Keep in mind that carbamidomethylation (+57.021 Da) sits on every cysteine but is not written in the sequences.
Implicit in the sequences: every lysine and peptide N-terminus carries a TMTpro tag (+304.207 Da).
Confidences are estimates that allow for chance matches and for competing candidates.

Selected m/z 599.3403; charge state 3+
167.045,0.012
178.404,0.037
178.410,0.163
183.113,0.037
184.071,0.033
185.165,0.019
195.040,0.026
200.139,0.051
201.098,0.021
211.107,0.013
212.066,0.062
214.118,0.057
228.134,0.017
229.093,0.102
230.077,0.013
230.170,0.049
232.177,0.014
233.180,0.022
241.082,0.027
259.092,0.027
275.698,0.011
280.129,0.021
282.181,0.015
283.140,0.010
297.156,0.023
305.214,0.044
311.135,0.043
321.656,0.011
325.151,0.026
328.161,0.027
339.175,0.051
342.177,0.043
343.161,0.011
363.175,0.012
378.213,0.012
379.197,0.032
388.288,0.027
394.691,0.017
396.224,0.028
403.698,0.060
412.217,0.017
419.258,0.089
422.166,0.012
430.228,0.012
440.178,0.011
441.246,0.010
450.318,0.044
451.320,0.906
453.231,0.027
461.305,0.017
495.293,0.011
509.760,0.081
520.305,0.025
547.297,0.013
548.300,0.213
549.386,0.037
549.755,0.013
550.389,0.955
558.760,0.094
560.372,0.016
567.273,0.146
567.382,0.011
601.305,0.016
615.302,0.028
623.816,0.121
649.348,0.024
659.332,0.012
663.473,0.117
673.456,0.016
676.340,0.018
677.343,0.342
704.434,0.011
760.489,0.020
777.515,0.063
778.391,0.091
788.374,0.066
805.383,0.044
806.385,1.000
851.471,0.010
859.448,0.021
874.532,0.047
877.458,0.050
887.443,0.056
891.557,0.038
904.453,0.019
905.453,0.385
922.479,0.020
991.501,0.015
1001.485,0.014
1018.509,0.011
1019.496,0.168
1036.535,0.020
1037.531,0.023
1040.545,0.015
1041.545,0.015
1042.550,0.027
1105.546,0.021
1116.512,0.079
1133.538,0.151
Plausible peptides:
1. NEEEVNNLVK: confident
Modified residues: only the fixed ones
Monoisotopic mass: 1794.9973 Da
Matched intensity: 74%
Bond coverage: 9 of 9
Species: Homo sapiens
Annotation:
  451.320 y1
  550.389 y2
  275.698 y2(2+)
  663.473 y3
  777.515 y4
  891.557 y5
  419.258 b1
  548.300 b2
  677.343 b3
  806.385 b4
  905.453 b5
  1019.496 b6
  1133.538 b7
  760.489 y4-NH3
  874.532 y5-NH3
  659.332 b3-H2O
  788.374 b4-H2O
  887.443 b5-H2O
  1001.485 b6-H2O
  1116.512 b7-NH3
  520.305 a2
  649.348 a3
  778.391 a4
  877.458 a5
  991.501 a6
  1105.546 a7
  200.139 NL-CO internal
  201.098 NN-CO internal
  214.118 VN internal
  228.134 NL internal
  229.093 NN internal
  241.082 EE-H2O internal
  259.092 EE internal
  325.151 EVN-H2O internal
  328.161 VNN internal
  342.177 NNL internal
  343.161 EVN internal
  441.246 VNNL internal
  305.214 intact tag

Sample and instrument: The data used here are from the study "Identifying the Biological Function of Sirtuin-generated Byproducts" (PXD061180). Sample source (organism): Homo sapiens. Experimental condition: strain: HCT116; material: cell lysate; extract: soluble fraction after 48-58 °C heat gradient; multiplexed treatments: water control, O-acetyl-ADP-ribose, ADP-ribose, nicotinamide, NAD, AMP (1 mM each). The protease here was trypsin. Instrument: Orbitrap Fusion Lumos (fragmentation by HCD).